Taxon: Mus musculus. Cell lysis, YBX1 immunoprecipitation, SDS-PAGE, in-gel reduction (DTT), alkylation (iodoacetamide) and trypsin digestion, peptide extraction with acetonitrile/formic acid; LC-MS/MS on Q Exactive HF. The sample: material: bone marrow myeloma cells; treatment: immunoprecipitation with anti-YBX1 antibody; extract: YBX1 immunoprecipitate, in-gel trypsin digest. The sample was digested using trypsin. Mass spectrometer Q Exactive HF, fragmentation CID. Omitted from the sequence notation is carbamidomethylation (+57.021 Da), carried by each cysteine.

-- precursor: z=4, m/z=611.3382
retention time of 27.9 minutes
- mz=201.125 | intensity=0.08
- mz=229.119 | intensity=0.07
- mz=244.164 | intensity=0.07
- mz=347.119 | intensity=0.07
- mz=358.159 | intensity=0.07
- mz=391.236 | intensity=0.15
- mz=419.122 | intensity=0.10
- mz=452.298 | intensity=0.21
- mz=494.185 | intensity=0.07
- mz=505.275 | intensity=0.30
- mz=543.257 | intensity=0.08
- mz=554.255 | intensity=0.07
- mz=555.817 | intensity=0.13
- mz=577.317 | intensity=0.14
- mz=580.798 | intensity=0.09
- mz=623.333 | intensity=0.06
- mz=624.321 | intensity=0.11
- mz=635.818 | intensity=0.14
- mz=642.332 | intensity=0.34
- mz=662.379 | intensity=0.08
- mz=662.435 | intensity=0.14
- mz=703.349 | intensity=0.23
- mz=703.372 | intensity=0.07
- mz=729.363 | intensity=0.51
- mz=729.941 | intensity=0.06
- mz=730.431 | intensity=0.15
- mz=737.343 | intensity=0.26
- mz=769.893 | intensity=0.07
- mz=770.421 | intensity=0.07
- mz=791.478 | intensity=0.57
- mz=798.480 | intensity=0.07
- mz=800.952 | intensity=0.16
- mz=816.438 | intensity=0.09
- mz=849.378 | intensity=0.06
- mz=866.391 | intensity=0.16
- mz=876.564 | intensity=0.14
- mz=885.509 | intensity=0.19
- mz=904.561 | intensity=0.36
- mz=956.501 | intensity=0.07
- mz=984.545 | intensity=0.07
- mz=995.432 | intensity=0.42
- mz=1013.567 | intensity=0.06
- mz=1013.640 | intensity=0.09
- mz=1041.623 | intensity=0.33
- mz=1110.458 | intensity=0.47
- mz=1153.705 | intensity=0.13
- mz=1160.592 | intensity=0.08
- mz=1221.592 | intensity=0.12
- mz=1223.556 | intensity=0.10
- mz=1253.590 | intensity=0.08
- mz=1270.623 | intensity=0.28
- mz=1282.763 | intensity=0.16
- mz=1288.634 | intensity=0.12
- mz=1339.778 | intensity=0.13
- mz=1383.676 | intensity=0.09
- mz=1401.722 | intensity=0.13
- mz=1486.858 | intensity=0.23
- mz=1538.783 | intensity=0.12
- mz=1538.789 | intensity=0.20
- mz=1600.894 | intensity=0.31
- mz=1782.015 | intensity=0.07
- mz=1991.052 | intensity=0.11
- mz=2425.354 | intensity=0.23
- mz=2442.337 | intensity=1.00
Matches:
1. VRPVPLELHIQGFNISHTQTR: 99%
Mods: none
Formula: C109H176N34O30
Share of listed intensity explained: 57%
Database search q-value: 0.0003
Protein: U5 small nuclear ribonucleoprotein 200 kDa helicase (Snrnp200, Q6P4T2)
Position in protein: 1518-1538
Species: Mus musculus
Termini: one end was not made by the enzyme
Order not fixed by the main ion series: V1-V4, P5-L6, T18-R21
Interpreted peaks:
* 201.13 = int(IS)
* 452.30 = b4
* 505.28 = y4
* 580.80 = y10²⁺
* 624.32 = y5-H2O
* 635.82 = y11-H2O²⁺
* 642.33 = y5
* 662.44 = b6
* 729.36 = y6
* 769.89 = y13²⁺
* 791.48 = b7
* 800.95 = b14²⁺
* 876.56 = a8
* 904.56 = b8
* 956.50 = y8
* 1041.62 = b9
* 1160.59 = y10
* 1270.62 = y11-H2O
* 1282.76 = b11
* 1288.63 = y11
* 1339.78 = b12
* 1401.72 = y12
* 1486.86 = b13
* 1538.78 = y13
* 1600.89 = b14
* 1991.05 = y17
* 2442.34 = precursor